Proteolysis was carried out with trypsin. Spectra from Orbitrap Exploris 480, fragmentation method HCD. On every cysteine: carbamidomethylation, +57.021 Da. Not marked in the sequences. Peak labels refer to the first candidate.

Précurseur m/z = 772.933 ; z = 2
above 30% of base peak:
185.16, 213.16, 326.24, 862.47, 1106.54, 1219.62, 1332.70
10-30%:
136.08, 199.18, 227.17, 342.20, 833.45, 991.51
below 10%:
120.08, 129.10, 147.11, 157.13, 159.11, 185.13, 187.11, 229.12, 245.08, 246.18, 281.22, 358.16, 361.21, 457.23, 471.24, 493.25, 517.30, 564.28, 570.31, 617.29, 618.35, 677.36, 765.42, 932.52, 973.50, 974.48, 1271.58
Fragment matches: y1 +K = 147.11 | y2 +V = 246.18 | y3 +D = 361.21 | y5 +GV = 517.30 | y6 +T = 618.35 | y7 +F = 765.42 | y8 +P = 862.47 | y9 +E = 991.51 | y10 +D = 1106.54 | y11 +L = 1219.62 | y12 +L = 1332.70 | b2 +VI = 213.16 | b3 +L = 326.24 | y1-H2O = 129.10 | y9-H2O = 973.50 | y9-NH3 = 974.48 | a2 = 185.16 | internal-IL-CO = 199.18 | internal-IL = 227.17 | internal-LD = 229.12 | internal-DE = 245.08 | internal-LLD = 342.20 | internal-LDE = 358.16 | internal-LLDE = 471.24 | internal-PFTGVD = 617.29 | imm. F = 120.08
Hits:
1. VILLDEPFTGVDVK (99%)
Elemental formula: C72H117N15O22
Monoisotopic mass: 1543.8498 Da
Explained intensity: 86%
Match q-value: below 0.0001
Neutral mass: 1543.851 Da
Order not shown by the fragments: V1-I2, G10-V11
Probable co-eluting peptide: SVVYKEEEGSYLVGVLAGMASK (3+), giving b2 = 187.11 | y5 = 493.25 | y6 = 564.28 | y7 = 677.36 | y9 = 833.45 | y10 = 932.52 | b11 = 1271.58